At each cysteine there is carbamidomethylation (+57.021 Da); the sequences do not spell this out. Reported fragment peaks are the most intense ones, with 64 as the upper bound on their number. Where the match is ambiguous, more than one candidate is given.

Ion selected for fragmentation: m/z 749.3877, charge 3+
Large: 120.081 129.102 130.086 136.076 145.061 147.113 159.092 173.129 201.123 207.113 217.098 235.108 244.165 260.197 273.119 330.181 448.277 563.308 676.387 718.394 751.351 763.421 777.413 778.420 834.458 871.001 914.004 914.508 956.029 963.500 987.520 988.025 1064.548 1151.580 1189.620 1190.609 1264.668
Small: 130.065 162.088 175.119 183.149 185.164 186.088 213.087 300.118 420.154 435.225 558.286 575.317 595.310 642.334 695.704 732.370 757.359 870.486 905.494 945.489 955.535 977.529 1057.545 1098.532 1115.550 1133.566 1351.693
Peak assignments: 147.113 = y1 +K, 260.197 = y2 +I, 575.317 = y4 +WE, 777.413 = y6 +TT, 977.529 = y8 +SL, 1189.620 = y10 +PD, 595.310 = y10++, 778.420 = y13++ +RPL, 870.486 = y15++ +AI, 914.004 = y16++ +S, 987.520 = y17++ +M[Oxidation], 145.061 = b2 +SG, 273.119 = b3 +Q, 420.154 = b4 +M[Oxidation], 1057.545 = b10, 129.102 = y1-H2O, 130.086 = y1-NH3, 905.494 = y16-NH3++, 300.118 = PDS internal, 159.092 = immonium W, 914.508 = y16++ 13C, 988.025 = y17++ 13C
Best candidate: SGQM[Oxidation]SAIRPLPDSLTTWEIK, probability 99%
PTMs: oxidation on M4 | Elemental formula: C98H160N26O32S | Calculated monoisotopic mass: 2245.1413 Da | Error: +0.0 ppm | Matched intensity: 29% | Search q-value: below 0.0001 | Precursor neutral mass: 2245.141 Da | Order not fixed by the main ion series: S1-G2, A6-I7, R8-L10, P11-D12, S13-L14, W17-E18
Likely interfering peptide: FSISTEASLDSTLK, charge 2, m/z 749.89; its peaks: 235.108 = b2, 435.225 = b4, 448.277 = y4, 676.387 = y6, 763.421 = y7, 834.458 = y8, 963.500 = y9, 1064.548 = y10, 1151.580 = y11, 1264.668 = y12, 1351.693 = y13

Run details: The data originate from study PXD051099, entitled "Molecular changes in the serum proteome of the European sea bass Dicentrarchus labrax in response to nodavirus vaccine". Species: Dicentrarchus labrax. Sample details: material: blood serum. Cleaved with trypsin. Spectra from Orbitrap Exploris 480.